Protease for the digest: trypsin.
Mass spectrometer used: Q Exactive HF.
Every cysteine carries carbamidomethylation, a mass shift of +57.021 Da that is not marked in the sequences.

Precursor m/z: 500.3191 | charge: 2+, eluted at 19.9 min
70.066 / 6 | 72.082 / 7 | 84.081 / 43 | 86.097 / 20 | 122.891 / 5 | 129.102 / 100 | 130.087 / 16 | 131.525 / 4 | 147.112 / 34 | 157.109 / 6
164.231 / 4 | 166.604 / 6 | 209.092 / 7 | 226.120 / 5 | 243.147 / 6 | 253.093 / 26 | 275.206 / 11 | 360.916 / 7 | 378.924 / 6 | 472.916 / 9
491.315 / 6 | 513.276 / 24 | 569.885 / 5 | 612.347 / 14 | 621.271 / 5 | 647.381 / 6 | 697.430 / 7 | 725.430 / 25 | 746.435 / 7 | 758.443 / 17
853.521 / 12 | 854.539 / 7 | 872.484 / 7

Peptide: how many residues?
Its length is 8 residues.

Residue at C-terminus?
The residue is lysine (K).

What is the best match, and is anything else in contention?
RQIDVLKK
Probability: 99%

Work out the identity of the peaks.
mz,ion
72.082,Imm-V
84.081,Imm-K-NH3
86.097,Imm-L/I
129.102,y1-H2O+
130.087,y1-NH3+
147.112,y1+
275.206,y2+
491.315,p-H2O++
513.276,b4+
612.347,b5+
697.430,a6+
725.430,b6+
853.521,b7+

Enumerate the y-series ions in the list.
y1 and y2.

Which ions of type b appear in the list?
b4, b5, b6 and b7.

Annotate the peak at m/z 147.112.
You are looking at y1+ at m/z 147.112, which corresponds to the last residue (K), charge 1+.